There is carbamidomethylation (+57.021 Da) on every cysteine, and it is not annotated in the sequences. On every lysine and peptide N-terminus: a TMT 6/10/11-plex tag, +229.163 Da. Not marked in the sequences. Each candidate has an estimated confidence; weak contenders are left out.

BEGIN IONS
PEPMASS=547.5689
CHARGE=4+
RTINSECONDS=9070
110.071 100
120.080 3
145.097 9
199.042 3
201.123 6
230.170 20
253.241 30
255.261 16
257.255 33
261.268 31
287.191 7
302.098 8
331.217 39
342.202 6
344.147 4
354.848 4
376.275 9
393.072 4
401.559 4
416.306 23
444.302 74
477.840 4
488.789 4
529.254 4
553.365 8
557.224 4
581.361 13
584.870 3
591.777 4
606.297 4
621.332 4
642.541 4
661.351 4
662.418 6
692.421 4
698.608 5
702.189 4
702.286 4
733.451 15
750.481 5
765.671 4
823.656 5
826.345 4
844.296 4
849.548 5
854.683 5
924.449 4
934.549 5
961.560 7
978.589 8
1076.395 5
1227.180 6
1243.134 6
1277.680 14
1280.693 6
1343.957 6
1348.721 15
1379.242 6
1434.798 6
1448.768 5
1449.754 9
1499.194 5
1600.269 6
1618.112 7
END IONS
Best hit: TIHTADDLLEVAFRK (99%)
Elemental formula: C93[13C]8H165N23[15N]2O28; Calculated mass: 2186.2465 Da; Share of listed intensity explained: 51%; Bonds covered: 7 of 14; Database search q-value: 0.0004; Precursor neutral mass: 2186.246 Da
Marked peaks: 110.071 is H immonium, 120.080 is F immonium, 230.170 is intact tag, 302.098 is internal ADD, 331.217 is b1, 342.202 is internal DLL, 344.147 is internal DDL, 376.275 is y1, 416.306 is a2, 444.302 is b2, 553.365 is a3, 581.361 is b3, 662.418 is y3-NH3, 733.451 is y4-NH3, 750.481 is y4, 849.548 is y5, 961.560 is y6-NH3, 978.589 is y6

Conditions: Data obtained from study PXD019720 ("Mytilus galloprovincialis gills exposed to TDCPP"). The sample material stems from Mytilus galloprovincialis. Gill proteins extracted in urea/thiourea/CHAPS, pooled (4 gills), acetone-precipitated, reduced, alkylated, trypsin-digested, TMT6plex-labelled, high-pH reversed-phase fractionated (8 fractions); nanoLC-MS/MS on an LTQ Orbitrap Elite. Experimental condition: run type: fraction series; material: gills; mixed conditions: control, solvent control (acetone) and TDCPP 10 µg/L at 7 and 28 days; extract: high pH reversed-phase peptide fraction; fraction: fraction 6. The peptides come from proteins digested with trypsin. MS instrument: LTQ Orbitrap Elite.